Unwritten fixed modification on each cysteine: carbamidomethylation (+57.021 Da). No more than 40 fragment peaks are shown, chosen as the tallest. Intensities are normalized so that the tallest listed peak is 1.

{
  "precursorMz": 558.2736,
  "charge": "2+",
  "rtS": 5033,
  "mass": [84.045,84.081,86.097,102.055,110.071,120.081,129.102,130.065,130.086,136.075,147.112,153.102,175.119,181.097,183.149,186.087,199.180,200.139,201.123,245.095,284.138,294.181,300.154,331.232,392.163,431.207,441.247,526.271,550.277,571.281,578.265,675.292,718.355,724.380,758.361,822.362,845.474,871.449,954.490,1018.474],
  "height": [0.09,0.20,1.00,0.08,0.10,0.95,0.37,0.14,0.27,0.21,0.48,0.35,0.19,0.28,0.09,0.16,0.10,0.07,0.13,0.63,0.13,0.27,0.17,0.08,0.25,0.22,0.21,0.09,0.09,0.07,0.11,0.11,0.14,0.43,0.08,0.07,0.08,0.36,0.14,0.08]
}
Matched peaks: 147.112 -> y1 +K, 294.181 -> y2 +F, 441.247 -> y3 +F, 724.380 -> y5 +PW, 871.449 -> y6 +F, 1018.474 -> y7 +M[Oxidation], 245.095 -> b2 +PM[Oxidation], 392.163 -> b3 +F, 675.292 -> b5 +PW, 822.362 -> b6 +F, 129.102 -> y1-H2O, 130.086 -> y1-NH3, 954.490 -> y7-CH4SO, 181.097 -> b2-CH4SO, 758.361 -> b6-CH4SO, 526.271 -> precursor-CH4SO 2+, 284.138 -> int PW, 431.207 -> int FPW, 84.081 -> Imm-K-NH3, 120.081 -> Imm-F
Leading candidate: PM[Oxidation]FPWFFK (99%)
Modified residues: oxidation on M2 | Share of listed intensity explained: 62% | Precursor neutral mass: 1114.533 Da

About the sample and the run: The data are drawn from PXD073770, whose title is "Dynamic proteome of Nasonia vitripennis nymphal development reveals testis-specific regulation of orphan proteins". Species: Nasonia vitripennis. The sample was digested using trypsin. For these measurements the instrument was Q Exactive HF.